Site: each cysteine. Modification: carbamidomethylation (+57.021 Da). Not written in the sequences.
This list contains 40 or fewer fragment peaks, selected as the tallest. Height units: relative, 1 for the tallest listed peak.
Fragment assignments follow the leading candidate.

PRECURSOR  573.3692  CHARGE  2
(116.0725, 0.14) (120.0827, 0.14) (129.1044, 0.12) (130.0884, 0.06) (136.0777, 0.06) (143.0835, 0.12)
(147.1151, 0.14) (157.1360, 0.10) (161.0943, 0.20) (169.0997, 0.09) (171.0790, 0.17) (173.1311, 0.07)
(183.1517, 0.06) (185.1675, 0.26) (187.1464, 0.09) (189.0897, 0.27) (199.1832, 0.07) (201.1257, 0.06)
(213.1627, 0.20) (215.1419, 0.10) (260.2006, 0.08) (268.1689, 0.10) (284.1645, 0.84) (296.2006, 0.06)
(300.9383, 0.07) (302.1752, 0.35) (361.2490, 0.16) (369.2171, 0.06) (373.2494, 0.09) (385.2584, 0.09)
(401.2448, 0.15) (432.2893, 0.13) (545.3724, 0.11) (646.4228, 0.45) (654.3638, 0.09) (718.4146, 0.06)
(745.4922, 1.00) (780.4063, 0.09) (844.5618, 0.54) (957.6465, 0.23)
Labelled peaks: y1-H2O at 129.1044, y1-NH3 at 130.0884, y1 at 147.1151, a2 at 161.0943, b2-H2O at 171.0790, int(VT-CO) at 173.1311, int(LV-CO) at 185.1675, int(TL-CO) at 187.1464, b2 at 189.0897, int(VT) at 201.1257, int(LV) at 213.1627, int(TL) at 215.1419, y2 at 260.2006, b3-H2O at 284.1645, b3 at 302.1752, y3 at 361.2490, y7++ at 373.2494, b4 at 401.2448, y4 at 432.2893, y5 at 545.3724, y6 at 646.4228, y7 at 745.4922, y8 at 844.5618, y9 at 957.6465
Best candidate: STLVVTIATLK, 0.99
Modifications: none
Chemical formula: C52H96N12O16
Calculated monoisotopic mass: 1144.7067 Da
Bond coverage: 9 of 10
Precursor neutral mass: 1144.724 Da
Order taken from the database: S1-T2

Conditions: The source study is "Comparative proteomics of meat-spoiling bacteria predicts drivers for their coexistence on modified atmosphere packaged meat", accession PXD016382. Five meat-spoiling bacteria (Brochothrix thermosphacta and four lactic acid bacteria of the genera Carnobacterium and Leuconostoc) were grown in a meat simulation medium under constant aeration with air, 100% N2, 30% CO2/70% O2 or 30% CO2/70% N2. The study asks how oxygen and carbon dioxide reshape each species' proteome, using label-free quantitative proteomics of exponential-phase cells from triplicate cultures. Proteolysis: trypsin. Note that the data were acquired on Q Exactive HF-X with HCD fragmentation.